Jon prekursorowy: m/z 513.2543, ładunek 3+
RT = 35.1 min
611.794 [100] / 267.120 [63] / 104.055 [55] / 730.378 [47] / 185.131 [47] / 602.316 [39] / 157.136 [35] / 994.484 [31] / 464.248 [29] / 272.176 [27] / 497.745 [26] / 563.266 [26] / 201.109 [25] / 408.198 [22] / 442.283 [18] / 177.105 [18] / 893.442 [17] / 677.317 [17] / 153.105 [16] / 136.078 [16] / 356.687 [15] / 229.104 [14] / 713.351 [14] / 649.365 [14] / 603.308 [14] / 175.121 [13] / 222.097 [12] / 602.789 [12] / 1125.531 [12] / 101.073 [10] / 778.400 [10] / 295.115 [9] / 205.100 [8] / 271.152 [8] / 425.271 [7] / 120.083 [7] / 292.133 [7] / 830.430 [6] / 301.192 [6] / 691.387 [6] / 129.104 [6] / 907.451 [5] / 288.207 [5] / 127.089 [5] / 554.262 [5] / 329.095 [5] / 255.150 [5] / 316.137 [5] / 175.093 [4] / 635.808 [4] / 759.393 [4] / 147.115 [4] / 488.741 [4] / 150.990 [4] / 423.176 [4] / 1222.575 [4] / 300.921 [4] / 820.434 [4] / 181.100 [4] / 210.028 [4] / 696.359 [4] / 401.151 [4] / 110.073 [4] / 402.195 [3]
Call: LAMPMSEEHSHLR
Match confidence: almost certain
Not ruled out: none in contention
Modifications: none
Intensity explained: 51%
Backbone bonds with an ion: 10 of 12
Protein match: Phenylalanine--tRNA ligase beta subunit (pheT, A0A1D2L887)
Residues: 543-555
Organism: Brochothrix thermosphacta
Observed mass: 1536.741 Da
Order not shown by the fragments: L1-A2, H9-S10
Identified fragments:
- 104.055: immonium M
- 110.073: immonium H
- 157.136: a2
- 175.121: y1
- 185.131: b2
- 201.109: internal MP-CO
- 229.104: internal MP
- 288.207: y2
- 316.137: internal PMS
- 408.198: y10 3+
- 425.271: y3
- 488.741: y8-H2O 2+
- 497.745: y8 2+
- 554.262: y9-H2O 2+
- 563.266: y9 2+
- 602.789: y10-H2O 2+
- 611.794: y10 2+
- 649.365: y5
- 677.317: y11 2+
- 778.400: y6
- 907.451: y7
- 994.484: y8
- 1125.531: y9
- 1222.575: y10

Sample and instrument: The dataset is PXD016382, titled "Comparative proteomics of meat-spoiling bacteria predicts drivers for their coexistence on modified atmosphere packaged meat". Recorded for this sample: material: bacterial cells; medium: meat simulation medium; time: exponential growth phase. The digest was prepared with trypsin. Precursors were fragmented using HCD; instrument: Q Exactive HF-X.